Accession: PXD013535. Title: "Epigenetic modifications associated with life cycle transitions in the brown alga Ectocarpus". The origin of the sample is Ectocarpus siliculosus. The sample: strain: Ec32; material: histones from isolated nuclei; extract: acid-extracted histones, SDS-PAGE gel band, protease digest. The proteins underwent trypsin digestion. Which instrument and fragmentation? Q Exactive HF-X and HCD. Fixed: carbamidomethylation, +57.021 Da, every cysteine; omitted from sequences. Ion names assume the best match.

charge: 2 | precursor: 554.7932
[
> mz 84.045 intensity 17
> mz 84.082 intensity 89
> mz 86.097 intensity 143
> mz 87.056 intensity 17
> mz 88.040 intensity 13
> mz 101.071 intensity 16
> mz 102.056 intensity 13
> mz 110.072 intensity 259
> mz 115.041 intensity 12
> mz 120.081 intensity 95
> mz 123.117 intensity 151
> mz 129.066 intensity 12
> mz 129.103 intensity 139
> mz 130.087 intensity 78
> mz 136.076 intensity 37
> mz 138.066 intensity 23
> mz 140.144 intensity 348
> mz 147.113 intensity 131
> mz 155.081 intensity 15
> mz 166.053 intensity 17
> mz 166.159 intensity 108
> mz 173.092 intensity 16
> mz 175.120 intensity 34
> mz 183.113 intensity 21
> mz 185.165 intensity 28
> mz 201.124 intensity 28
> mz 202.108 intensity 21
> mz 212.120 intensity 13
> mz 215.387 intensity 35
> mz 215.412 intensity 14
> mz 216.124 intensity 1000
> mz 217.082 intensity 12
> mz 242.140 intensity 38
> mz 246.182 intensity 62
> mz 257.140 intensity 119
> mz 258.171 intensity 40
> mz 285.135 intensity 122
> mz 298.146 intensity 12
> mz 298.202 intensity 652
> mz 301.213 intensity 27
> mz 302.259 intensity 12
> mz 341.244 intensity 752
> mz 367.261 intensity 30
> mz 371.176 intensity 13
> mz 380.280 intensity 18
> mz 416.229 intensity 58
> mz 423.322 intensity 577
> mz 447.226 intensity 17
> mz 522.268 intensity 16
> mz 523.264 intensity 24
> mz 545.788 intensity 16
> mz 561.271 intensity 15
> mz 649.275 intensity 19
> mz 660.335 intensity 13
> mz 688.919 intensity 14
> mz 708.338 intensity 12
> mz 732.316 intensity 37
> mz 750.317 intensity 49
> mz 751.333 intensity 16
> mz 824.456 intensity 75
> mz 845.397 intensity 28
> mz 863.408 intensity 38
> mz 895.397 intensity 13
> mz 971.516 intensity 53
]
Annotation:
| m/z | ion |
|---|---|
| 147.113 | y1 |
| 246.182 | y2 |
| 824.456 | y8 |
| 971.516 | y9 |
| 285.135 | b2 |
| 649.275 | b6 |
| 750.317 | b7 |
| 863.408 | b8 |
| 129.103 | y1-H2O |
| 130.087 | y1-NH3 |
| 732.316 | b7-H2O |
| 845.397 | b8-H2O |
| 257.140 | a2 |
| 545.788 | precursor-H2O 2+ |
| 84.082 | K-NH3 immonium |
| 86.097 | L/I immonium |
| 110.072 | H immonium |
| 120.081 | F immonium |
| 136.076 | Y immonium |
Peptide: HFGSYGTIVK (confidence 0.99)
Chemical formula: C52H77N13O14; Theoretical neutral mass: 1107.5713 Da; Precursor error: +0.5 ppm; Matched intensity: 27%; Cleavages seen: 6 of 9; Residues the ladder does not order: G3-G6